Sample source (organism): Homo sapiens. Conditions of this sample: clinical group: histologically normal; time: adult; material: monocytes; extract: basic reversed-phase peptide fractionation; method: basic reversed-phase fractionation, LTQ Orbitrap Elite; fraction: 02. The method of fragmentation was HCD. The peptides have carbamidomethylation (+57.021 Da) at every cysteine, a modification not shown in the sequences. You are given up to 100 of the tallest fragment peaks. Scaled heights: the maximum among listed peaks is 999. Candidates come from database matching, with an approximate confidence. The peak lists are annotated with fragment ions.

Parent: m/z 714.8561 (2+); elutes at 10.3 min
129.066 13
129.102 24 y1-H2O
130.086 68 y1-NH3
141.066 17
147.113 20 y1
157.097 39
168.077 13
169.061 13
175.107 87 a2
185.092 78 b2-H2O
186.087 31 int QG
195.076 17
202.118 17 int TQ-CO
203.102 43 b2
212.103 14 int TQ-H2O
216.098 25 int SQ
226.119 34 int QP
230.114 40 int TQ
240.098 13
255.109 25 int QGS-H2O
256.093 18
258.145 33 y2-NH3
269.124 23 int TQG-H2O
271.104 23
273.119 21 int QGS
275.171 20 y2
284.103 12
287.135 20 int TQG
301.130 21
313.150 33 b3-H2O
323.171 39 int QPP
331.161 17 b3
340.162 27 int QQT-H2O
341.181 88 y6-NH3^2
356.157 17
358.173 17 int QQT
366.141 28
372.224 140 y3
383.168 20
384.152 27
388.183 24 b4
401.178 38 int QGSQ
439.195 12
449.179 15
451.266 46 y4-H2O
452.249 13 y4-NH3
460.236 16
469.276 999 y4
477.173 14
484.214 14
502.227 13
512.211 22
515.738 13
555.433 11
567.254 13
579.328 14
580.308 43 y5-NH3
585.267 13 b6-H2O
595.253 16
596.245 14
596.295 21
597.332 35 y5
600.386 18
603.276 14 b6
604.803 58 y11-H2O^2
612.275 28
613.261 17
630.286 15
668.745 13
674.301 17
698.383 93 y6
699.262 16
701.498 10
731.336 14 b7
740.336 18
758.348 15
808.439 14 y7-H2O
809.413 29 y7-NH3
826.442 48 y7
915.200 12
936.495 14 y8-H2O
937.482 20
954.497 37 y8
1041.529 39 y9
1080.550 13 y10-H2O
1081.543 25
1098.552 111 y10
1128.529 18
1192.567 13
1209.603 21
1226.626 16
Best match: TTQGSQQTQPPQK (confidence 99%)
PTMs: none | Chemical formula: C58H97N19O23 | Bonds covered: 11 of 12 | Protein's organism: Homo sapiens | Precursor neutral mass: 1427.698 Da | Residues whose order the peaks leave open: none